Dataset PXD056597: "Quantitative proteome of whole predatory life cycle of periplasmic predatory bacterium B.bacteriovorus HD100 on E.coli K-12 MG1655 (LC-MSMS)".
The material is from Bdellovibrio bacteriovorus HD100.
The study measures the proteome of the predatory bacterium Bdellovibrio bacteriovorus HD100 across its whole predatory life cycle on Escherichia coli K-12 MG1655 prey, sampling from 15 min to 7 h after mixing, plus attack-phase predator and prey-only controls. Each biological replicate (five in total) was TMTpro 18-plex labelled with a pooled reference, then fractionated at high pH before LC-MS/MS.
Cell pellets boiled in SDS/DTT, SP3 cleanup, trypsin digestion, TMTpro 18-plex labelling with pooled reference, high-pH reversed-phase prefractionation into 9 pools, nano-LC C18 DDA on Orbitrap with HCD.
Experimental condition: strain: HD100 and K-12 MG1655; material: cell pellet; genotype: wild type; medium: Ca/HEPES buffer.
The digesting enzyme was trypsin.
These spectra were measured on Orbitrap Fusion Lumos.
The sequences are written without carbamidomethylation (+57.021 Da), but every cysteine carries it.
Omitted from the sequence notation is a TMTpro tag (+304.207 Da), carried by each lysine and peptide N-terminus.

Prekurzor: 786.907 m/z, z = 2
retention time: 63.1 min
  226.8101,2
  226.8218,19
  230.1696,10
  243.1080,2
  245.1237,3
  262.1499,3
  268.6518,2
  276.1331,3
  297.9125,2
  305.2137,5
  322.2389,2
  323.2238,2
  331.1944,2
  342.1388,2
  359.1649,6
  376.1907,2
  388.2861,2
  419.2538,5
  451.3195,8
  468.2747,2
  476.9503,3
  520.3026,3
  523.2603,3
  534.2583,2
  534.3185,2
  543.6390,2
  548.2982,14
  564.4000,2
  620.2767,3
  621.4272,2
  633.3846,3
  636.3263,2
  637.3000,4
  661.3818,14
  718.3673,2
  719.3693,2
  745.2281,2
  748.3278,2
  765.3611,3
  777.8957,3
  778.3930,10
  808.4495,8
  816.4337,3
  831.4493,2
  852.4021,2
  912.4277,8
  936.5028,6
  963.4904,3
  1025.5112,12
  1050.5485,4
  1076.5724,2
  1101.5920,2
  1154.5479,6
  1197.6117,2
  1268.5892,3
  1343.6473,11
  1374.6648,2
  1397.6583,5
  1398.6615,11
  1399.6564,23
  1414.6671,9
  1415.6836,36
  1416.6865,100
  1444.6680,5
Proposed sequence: NEIFQNFNSR
Probability correct: 99%
Theoretical neutral mass: 1571.8017 Da
Intensity explained: 31%
Backbone bonds with an ion: 8 of 9
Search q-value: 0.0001
Protein: Chromosome partition protein Smc (smc, Q6MNS9)
Position in protein: 367-376
Taxon: Bdellovibrio bacteriovorus
Peak annotations: 548.2982 b2 | 661.3818 b3 | 1025.5112 y8 | 778.3930 precursor-17^2 | 808.4495 b4 | 912.4277 y7 | 936.5028 b5 | 1154.5479 y9 | 359.1649 y3-17 | 305.2137 whole tag | 419.2538 b1 | 637.3000 y5 | 1050.5485 b6 | 765.3611 y6 | 777.8957 precursor-18^2 | 262.1499 y2 | 245.1237 y2-17 | 633.3846 a3 | 520.3026 a2 | 620.2767 y5-17 | 523.2603 y4 | 1197.6117 b7 | 376.1907 y3 | 748.3278 y6-17